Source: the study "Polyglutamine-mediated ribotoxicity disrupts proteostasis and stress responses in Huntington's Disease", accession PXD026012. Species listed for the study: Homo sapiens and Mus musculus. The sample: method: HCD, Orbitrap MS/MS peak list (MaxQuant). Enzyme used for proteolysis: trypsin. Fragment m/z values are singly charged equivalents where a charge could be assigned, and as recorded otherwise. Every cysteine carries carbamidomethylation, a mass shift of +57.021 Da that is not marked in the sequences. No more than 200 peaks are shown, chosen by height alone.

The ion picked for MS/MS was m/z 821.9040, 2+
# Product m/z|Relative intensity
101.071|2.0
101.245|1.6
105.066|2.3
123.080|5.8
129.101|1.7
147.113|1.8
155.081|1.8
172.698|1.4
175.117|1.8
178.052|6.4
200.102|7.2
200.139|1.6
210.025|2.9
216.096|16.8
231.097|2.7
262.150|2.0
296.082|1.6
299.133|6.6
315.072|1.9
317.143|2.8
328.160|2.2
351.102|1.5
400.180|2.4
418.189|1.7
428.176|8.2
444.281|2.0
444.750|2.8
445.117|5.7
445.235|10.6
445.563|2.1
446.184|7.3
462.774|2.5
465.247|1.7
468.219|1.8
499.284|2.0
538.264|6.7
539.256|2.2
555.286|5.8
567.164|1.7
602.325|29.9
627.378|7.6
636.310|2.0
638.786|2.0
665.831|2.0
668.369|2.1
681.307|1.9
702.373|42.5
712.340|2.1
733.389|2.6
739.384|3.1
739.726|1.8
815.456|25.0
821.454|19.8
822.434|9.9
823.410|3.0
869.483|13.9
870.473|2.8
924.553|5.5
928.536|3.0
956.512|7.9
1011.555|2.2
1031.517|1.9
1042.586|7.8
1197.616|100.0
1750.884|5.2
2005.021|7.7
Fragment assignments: 101.071 = immonium Q | 155.081 = int(PG) | 175.117 = y1 | 216.096 = b2 | 231.097 = int(TE) | 262.150 = y2 | 299.133 = b3-H2O | 317.143 = b3 | 418.189 = a4 | 428.176 = b4-H2O | 446.184 = b4 | 602.325 = y6 | 869.483 = y9 | 956.512 = y10 | 1197.616 = y13
ID: SQTEPGSSPGIPSGVSR (confidence 99%)
Mass error: -1.4 ppm
Bonds covered: 8 of 16
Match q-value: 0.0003
Residues whose order the peaks leave open: S1-Q2, P5-S7, P9-I11, P12-V15